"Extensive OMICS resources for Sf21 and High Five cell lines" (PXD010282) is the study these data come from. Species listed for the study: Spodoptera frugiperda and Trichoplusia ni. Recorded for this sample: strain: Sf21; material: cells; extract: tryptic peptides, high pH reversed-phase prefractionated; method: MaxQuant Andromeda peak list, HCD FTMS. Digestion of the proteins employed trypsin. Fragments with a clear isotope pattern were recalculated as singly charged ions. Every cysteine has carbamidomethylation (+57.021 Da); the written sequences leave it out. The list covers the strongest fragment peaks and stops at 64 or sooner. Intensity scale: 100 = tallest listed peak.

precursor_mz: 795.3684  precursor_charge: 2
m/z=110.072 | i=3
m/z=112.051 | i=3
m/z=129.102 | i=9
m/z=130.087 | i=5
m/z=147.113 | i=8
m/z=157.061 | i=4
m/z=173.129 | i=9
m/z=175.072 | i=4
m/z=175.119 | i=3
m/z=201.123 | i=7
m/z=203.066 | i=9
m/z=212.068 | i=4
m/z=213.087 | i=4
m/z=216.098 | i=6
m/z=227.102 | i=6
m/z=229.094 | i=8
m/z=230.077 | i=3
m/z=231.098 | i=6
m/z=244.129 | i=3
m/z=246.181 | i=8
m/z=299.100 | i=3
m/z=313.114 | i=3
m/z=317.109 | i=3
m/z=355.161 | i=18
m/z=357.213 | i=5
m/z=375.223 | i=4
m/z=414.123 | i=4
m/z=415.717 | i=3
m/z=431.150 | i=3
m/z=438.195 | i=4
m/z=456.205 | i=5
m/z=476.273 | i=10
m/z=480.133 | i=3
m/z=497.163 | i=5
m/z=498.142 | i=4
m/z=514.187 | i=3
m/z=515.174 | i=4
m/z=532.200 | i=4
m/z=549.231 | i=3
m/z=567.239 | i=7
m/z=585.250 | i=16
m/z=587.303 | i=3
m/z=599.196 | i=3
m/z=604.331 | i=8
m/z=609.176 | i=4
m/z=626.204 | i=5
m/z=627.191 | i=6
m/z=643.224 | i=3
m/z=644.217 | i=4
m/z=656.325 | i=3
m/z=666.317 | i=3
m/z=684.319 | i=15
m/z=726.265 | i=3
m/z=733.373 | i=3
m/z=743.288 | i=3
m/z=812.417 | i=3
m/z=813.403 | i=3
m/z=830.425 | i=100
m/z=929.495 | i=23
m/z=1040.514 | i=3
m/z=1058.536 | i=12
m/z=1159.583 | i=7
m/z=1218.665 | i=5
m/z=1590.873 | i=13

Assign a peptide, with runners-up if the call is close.
SDNNTEVPEQTEVK
Probability: 0.99
Lower-ranked matches: nothing close

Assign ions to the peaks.
- 129.10: y1-H2O
- 130.09: y1-NH3
- 147.11: y1
- 175.07: a2
- 203.07: b2
- 213.09: internal-TE-H2O
- 216.10: internal-NT
- 227.10: internal-PE
- 229.09: internal-NN
- 230.08: internal-DN
- 231.10: internal-TE
- 246.18: y2
- 299.10: b3-H2O
- 317.11: b3
- 355.16: internal-PEQ
- 357.21: y3-H2O
- 375.22: y3
- 414.12: b4-NH3
- 415.72: y7++
- 431.15: b4
- 456.21: internal-PEQT
- 476.27: y4
- 514.19: b5-H2O
- 515.17: b5-NH3
- 532.20: b5
- 585.25: internal-PEQTE
- 587.30: y5-NH3
- 604.33: y5
- 644.22: b6-NH3
- 684.32: internal-PEQTEV
- 733.37: y6
- 743.29: b7-NH3
- 812.42: y7-H2O
- 813.40: y7-NH3
- 830.43: y7
- 929.50: y8
- 1058.54: y9
- 1159.58: y10